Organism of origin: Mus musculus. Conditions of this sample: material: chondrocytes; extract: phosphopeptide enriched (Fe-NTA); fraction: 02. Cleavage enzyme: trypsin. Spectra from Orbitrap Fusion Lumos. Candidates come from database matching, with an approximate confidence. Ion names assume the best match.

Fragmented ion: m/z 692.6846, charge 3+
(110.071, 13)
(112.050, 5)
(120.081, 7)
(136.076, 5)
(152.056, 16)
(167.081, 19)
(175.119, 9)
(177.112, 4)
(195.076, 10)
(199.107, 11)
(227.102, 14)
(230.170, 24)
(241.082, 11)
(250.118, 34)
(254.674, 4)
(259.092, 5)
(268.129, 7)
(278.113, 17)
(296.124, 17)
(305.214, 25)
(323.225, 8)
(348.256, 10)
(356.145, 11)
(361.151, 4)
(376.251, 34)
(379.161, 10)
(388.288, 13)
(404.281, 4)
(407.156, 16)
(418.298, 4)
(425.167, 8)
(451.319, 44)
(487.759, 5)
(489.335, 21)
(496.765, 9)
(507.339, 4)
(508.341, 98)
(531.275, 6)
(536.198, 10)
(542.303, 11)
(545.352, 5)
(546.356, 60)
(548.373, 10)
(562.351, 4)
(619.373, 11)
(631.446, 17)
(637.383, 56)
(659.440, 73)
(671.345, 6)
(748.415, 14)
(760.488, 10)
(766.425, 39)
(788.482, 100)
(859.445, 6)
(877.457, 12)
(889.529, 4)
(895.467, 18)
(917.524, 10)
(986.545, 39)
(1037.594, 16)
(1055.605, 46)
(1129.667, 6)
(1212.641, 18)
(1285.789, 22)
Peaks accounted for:
y1 +K(+304.21): 451.319
y2 +G: 508.341
y2++: 254.674
y3 +E: 637.383
y4 +E: 766.425
y5 +E: 895.467
y6++ +P: 496.765
b1 +(+304.21)-A: 376.251
b2 +L: 489.335
b3 +G: 546.356
b4 +L: 659.440
b5 +E: 788.482
b6 +E: 917.524
y3-H2O: 619.373
y4-H2O: 748.415
y5-H2O: 877.457
y6-H2O++: 487.759
y7-H3PO4++: 531.275
b7-H3PO4: 986.545
b9-H3PO4: 1212.641
a1: 348.256
a4: 631.446
a5: 760.488
a6: 889.529
int PE-CO: 199.107
int PE: 227.102
int EE-H2O: 241.082
int EE: 259.092
int PEE: 356.145
whole tag: 305.214
Ranking: {"(+304.21)-ALGLEES(+79.97)PEEEGK(+304.21)": "99%"}
Chemical formula: C74[13C]14H145N16[15N]4O34P | Precursor mass error: -0.1 ppm | Intensity explained: 66% | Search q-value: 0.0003 | Protein's organism: Mus musculus | Observed mass: 2075.032 Da | Residues the ladder does not order: none